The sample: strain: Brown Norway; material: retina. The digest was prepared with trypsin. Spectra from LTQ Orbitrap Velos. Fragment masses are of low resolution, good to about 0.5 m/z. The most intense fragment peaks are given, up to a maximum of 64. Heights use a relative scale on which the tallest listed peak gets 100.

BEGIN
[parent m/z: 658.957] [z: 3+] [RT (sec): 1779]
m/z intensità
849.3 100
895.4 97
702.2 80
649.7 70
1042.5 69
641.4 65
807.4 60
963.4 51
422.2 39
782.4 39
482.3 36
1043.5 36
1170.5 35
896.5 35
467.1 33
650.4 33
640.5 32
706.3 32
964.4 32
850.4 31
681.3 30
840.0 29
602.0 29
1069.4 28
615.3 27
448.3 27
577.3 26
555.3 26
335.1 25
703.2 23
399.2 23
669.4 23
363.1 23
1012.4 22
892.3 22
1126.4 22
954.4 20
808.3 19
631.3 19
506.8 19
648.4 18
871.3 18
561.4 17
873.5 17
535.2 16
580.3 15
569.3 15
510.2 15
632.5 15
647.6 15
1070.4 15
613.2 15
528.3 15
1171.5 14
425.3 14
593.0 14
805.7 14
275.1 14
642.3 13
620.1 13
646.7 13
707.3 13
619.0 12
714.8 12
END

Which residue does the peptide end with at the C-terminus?
Arginine, symbol R.

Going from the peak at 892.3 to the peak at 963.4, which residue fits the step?
Peak-to-peak difference 71.1; matches alanine (A), residue mass 71.0.

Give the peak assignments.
{"y3": 399.2, "y4": 528.3, "y5": 615.3, "y6": 702.2, "y7": 849.3, "y7++": 425.3, "y8": 1012.4, "y8++": 506.8, "b5": 631.3, "b7": 892.3, "b8": 963.4, "b8++": 482.3, "b9": 1126.4, "b11++": 681.3, "y4-H2O": 510.2, "b5-H2O": 613.2, "y6 iso1": 703.2, "y7 iso1": 850.4, "b8 iso1": 964.4}

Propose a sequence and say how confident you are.
REEESFNAYFSSEHSR [high, 99%]

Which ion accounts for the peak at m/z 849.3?
It is y7 at m/z 849.3: the last 7 residues (FSSEHSR), charge 1+.

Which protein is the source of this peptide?
Ciliary rootlet coiled-coil, rootletin (Crocc, A0A8I5ZN13), residues 282 to 297.